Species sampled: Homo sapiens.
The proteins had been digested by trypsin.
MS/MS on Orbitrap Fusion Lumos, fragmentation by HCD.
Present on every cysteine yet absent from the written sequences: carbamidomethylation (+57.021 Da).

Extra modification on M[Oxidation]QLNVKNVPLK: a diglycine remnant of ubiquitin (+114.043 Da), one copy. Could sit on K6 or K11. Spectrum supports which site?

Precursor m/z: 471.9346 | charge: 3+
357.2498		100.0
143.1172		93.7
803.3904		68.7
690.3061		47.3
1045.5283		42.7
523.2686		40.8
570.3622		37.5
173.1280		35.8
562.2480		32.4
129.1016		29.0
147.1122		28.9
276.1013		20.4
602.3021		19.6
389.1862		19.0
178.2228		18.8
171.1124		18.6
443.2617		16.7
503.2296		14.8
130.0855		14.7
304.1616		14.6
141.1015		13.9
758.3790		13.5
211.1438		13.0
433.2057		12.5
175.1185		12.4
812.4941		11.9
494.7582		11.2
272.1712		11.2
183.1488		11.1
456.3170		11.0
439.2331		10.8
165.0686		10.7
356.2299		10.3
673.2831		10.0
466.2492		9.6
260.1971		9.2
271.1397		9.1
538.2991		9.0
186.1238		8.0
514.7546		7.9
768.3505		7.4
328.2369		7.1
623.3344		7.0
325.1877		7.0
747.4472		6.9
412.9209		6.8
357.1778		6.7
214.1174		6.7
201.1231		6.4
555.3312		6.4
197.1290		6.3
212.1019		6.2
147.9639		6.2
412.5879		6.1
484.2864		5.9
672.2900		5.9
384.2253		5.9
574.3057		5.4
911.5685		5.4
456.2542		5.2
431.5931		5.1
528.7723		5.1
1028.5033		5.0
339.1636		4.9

With the modification at K6, the peptide reads M[Oxidation]QLNVK[GG]NVPLK. The fragment evidence, y_1 at 147.1122, y_3 at 357.2498 and y_4 at 456.3170, agrees with K6 but not with K11.

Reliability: firm, 99%
Assigned peaks: 129.1016 -> y_1-H2O; 130.0855 -> y_1-NH3; 147.1122 -> y_1; 212.1019 -> b_2-CH4SO; 260.1971 -> y_2; 276.1013 -> b_2; 325.1877 -> b_3-CH4SO; 357.2498 -> y_3; 389.1862 -> b_3; 439.2331 -> b_4-CH4SO; 456.2542 -> NVK[GG] internal; 456.3170 -> y_4; 503.2296 -> b_4; 538.2991 -> b_5-CH4SO; 570.3622 -> y_5; 574.3057 -> a_5; 602.3021 -> b_5; 812.4941 -> y_6; 911.5685 -> y_7